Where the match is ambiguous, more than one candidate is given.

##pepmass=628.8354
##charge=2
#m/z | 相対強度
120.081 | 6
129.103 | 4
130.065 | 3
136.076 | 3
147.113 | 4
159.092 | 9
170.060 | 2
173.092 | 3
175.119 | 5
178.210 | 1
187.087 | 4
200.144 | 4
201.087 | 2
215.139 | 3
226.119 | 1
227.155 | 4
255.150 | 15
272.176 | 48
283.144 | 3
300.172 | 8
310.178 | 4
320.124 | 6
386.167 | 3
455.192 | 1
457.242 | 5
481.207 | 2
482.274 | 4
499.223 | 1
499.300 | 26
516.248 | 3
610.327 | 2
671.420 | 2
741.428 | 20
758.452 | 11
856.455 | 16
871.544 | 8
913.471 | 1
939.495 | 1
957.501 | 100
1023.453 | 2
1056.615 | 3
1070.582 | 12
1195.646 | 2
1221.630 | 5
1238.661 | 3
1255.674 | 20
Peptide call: WITDIEPQVR - 99%
Modified residues: none | Molecular formula: C57H89N15O17 | Calculated monoisotopic mass: 1255.6561 Da | Explained intensity: 65% | Protein: Uncharacterized protein LOC113494126 isoform X1 (LOC113494126, A0A7E5VIJ3) | Location: 5589-5598
Fragment ions:
- immonium W, 159.092
- y1, 175.119
- internal IT, 215.139
- internal PQ, 226.119
- a2, 272.176
- b2, 300.172
- y4-17, 482.274
- y4, 499.300
- b4, 516.248
- y5-18, 610.327
- y6, 741.428
- y7, 856.455
- y8-18, 939.495
- y8, 957.501
- y9, 1070.582

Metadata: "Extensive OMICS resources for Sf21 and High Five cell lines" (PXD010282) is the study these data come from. The study's record names Spodoptera frugiperda and Trichoplusia ni. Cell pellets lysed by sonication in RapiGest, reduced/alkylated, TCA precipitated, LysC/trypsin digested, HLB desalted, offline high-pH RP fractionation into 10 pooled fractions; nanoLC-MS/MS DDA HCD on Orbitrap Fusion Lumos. Conditions of this sample: strain: High Five; material: cells; extract: tryptic peptides, high pH reversed-phase prefractionated; method: MaxQuant Andromeda peak list, HCD FTMS. The protein sample was treated with trypsin for digestion. Processing: isotope clusters collapsed and converted to charge 1; other peaks left as measured.